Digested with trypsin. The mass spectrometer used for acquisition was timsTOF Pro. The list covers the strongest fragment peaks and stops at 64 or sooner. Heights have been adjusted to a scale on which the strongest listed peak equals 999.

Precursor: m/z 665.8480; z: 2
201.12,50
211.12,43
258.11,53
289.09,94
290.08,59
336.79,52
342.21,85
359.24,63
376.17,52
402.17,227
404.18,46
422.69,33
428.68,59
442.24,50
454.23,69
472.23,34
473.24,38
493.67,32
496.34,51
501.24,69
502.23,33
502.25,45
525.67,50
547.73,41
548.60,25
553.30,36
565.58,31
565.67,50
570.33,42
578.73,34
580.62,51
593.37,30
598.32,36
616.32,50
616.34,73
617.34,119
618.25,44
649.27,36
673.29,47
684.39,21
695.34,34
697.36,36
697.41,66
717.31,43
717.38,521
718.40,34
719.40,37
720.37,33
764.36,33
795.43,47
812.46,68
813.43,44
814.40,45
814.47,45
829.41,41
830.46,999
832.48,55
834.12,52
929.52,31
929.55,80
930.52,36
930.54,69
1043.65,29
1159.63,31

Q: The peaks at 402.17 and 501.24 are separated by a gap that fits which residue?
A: Peak-to-peak difference 99.07; matches valine (V), residue mass 99.07.

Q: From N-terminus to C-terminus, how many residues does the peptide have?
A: Its length is 11 residues.

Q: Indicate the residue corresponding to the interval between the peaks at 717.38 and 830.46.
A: Difference 113.08, in line with leucine or isoleucine (L/I) (residue mass 113.08).

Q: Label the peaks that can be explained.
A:
| m/z | ion |
|---|---|
| 258.11 | QE internal |
| 289.09 | b2 |
| 342.21 | y3-NH3 |
| 359.24 | y3 |
| 402.17 | b3 |
| 473.24 | a4 |
| 501.24 | b4 |
| 570.33 | y10-H2O++ |
| 598.32 | y5-H2O |
| 616.34 | y5 |
| 697.36 | b6-H2O |
| 717.38 | y6 |
| 812.46 | y7-H2O |
| 813.43 | y7-NH3 |
| 830.46 | y7 |
| 929.55 | y8 |

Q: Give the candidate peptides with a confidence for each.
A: [+42.0106]-MDLVITQELAR 99%

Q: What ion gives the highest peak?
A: m/z 830.46 corresponds to y7, i.e. the last 7 residues (ITQELAR), charge 1+.